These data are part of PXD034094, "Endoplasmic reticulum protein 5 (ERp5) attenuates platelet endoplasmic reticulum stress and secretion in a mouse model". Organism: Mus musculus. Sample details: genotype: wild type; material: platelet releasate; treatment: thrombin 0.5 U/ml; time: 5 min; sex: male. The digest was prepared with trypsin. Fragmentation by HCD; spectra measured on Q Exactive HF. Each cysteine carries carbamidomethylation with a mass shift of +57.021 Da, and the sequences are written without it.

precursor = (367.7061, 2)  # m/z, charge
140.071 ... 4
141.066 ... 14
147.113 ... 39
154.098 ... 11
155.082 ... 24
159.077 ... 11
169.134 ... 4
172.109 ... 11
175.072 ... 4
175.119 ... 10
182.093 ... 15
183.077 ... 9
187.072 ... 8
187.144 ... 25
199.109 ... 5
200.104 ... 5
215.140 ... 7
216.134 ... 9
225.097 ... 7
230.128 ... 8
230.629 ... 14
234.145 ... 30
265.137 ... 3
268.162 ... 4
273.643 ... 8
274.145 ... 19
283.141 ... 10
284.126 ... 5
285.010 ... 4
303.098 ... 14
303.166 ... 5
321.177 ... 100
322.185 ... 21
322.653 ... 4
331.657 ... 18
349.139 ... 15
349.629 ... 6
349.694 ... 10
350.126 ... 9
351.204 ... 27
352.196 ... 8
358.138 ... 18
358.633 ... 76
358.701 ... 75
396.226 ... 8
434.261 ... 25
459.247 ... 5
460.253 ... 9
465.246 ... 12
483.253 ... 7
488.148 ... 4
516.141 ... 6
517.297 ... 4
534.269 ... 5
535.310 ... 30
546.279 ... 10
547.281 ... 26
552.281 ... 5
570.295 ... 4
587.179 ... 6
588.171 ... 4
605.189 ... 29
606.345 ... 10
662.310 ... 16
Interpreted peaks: 147.113 [y1], 234.145 [y2], 321.177 [y3], 434.261 [y4], 535.310 [y5], 268.162 [y5^2], 606.345 [y6], 200.104 [b2], 216.134 [y2-H2O], 303.166 [y3-H2O], 517.297 [y5-H2O], 182.093 [b2-H2O], 183.077 [b2-NH3], 283.141 [b3-H2O], 284.126 [b3-NH3], 396.226 [b4-H2O], 483.253 [b5-H2O], 172.109 [a2], 358.701 [p-H2O^2], 175.072 [int. SS], 187.144 [int. TI-CO], 215.140 [int. TI]
Leading candidate: QATISSK
Confidence: 99%
Cleavages seen: 6 of 6 | Protein: Albumin (Alb, P07724) | Organism: Mus musculus | Measured neutral mass: 733.398 Da | Termini: one end was not made by the enzyme